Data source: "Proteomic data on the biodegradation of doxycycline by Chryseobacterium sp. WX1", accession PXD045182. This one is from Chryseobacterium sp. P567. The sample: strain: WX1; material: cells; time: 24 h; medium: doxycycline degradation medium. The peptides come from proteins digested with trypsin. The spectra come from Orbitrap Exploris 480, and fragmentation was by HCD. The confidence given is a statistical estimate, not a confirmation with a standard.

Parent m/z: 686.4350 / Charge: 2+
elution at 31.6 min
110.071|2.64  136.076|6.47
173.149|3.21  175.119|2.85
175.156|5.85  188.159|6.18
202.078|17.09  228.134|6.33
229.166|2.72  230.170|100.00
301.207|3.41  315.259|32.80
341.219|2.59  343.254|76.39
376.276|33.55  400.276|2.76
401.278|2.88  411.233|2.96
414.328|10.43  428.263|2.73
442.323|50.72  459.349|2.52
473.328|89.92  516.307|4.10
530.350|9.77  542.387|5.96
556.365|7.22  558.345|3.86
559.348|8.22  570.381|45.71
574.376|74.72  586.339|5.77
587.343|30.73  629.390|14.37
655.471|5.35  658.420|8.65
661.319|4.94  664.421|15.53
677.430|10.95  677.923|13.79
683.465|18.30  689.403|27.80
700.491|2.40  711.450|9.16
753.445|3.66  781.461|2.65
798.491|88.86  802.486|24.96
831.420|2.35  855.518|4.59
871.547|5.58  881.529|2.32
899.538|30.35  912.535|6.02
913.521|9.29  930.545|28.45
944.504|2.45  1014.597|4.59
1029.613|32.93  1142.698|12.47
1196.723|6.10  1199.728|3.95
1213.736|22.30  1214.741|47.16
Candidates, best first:
1) (+229.16)-LVQLDTPK(+229.16), 0.99
Modifications: a TMT 6/10/11-plex tag on the N-terminus and a TMT 6/10/11-plex tag on K8; Calculated monoisotopic mass: 1370.8539 Da; Mass error: +1.1 ppm; Matched intensity: 74%; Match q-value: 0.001; Measured neutral mass: 1370.855 Da
Peak annotations:
110.071|2.64 [none]  136.076|6.47 [none]
173.149|3.21 [none]  175.119|2.85 [none]
175.156|5.85 [none]  188.159|6.18 [none]
202.078|17.09 [none]  228.134|6.33 [int. VQ]
229.166|2.72 [none]  230.170|100.00 [cleaved tag]
301.207|3.41 [none]  315.259|32.80 [a1]
341.219|2.59 [int. VQL]  343.254|76.39 [b1]
376.276|33.55 [y1]  400.276|2.76 [none]
401.278|2.88 [none]  411.233|2.96 [none]
414.328|10.43 [a2]  428.263|2.73 [none]
442.323|50.72 [b2]  459.349|2.52 [none]
473.328|89.92 [y2]  516.307|4.10 [none]
530.350|9.77 [none]  542.387|5.96 [a3]
556.365|7.22 [y3-H2O]  558.345|3.86 [none]
559.348|8.22 [none]  570.381|45.71 [b3]
574.376|74.72 [y3]  586.339|5.77 [none]
587.343|30.73 [none]  629.390|14.37 [none]
655.471|5.35 [a4]  658.420|8.65 [none]
661.319|4.94 [none]  664.421|15.53 [none]
677.430|10.95 [precursor-H2O(2+)]  677.923|13.79 [precursor-NH3(2+)]
683.465|18.30 [b4]  689.403|27.80 [y4]
700.491|2.40 [none]  711.450|9.16 [none]
753.445|3.66 [none]  781.461|2.65 [b5-NH3]
798.491|88.86 [b5]  802.486|24.96 [y5]
831.420|2.35 [none]  855.518|4.59 [none]
871.547|5.58 [a6]  881.529|2.32 [b6-H2O]
899.538|30.35 [b6]  912.535|6.02 [y6-H2O]
913.521|9.29 [y6-NH3]  930.545|28.45 [y6]
944.504|2.45 [none]  1014.597|4.59 [none]
1029.613|32.93 [y7]  1142.698|12.47 [none]
1196.723|6.10 [none]  1199.728|3.95 [none]
1213.736|22.30 [none]  1214.741|47.16 [none]